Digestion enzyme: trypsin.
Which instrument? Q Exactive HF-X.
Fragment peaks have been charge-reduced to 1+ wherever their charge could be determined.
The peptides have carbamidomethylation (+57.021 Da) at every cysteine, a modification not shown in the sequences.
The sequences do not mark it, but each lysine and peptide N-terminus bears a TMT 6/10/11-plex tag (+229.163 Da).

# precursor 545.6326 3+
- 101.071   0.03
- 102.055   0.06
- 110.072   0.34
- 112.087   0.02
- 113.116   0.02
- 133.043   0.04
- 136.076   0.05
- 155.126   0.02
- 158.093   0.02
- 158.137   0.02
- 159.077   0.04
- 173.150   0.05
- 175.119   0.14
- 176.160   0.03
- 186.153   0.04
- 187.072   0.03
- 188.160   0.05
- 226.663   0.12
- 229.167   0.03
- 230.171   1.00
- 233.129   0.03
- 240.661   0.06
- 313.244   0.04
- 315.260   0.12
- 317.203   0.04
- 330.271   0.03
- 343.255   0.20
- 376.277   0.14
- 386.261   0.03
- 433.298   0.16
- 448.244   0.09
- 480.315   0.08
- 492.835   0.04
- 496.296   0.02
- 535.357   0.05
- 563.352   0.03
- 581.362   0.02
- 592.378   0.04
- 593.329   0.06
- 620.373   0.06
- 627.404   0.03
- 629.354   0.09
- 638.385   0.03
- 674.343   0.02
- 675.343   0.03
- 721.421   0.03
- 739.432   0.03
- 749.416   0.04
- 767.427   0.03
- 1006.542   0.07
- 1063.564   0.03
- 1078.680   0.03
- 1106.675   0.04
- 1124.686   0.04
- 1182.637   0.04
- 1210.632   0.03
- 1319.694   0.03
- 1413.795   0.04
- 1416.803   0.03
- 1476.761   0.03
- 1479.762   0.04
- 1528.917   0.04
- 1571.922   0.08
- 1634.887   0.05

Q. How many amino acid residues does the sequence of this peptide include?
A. Its length is 10 residues.

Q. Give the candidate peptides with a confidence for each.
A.
#1 SCGKDGFHIR [99%]

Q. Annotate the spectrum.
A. H immonium 110.072, R-17 immonium 112.087, C(cam) immonium 133.043, y1-17 158.093, y1 175.119, cleaved tag 230.171, b1 317.203, y5 629.354, b8^2+ 674.343, b5 1006.542, b6 1063.564, a7 1182.637, b7 1210.632, p 1634.887

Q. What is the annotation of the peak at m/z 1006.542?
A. That's b5 at m/z 1006.542, in other words the first 5 residues (SCGKD), charge 1+.

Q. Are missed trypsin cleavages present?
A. Total missed: 1 (after K4).